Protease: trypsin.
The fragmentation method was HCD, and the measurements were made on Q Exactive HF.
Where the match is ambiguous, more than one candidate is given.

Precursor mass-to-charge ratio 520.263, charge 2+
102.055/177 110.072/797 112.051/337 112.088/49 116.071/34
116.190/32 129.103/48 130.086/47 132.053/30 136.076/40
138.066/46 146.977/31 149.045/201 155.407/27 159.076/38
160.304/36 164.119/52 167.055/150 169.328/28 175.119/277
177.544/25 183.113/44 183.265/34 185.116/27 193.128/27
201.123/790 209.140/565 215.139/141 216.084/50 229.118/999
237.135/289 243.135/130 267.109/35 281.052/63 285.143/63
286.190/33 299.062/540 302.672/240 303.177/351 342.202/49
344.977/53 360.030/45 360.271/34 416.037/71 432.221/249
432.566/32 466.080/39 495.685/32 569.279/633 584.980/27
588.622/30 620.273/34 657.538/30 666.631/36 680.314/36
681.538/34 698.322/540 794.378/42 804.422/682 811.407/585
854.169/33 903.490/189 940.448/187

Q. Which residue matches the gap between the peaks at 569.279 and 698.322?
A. It works out to 129.043, which fits glutamine (Q) with deamidation (residue mass 129.043).

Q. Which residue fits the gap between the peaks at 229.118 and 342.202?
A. Observed 113.084, residue mass 113.084, matched to leucine or isoleucine (L/I).

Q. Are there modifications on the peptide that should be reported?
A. Yes, it bears deamidation on Q4.

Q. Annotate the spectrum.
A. 175.119: y(1) +R; 303.177: y(2) +Q; 432.221: y(3) +E; 569.279: y(4) +H; 285.143: y(4)^2+; 698.322: y(5) +Q[Deamidated]; 811.407: y(6) +I; 940.448: y(7) +E; 229.118: b(2) +VE; 342.202: b(3) +I; 680.314: y(5)-18; 794.378: y(6)-17; 201.123: a(2); 215.139: int EI-28; 243.135: int EI; 267.109: int Q[Deamidated]H; 102.055: E immonium; 110.072: H immonium; 112.088: R-17 immonium

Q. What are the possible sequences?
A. VEIQ[Deamidated]HEQR
Confidence: 0.99

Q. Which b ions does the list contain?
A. b2 and b3.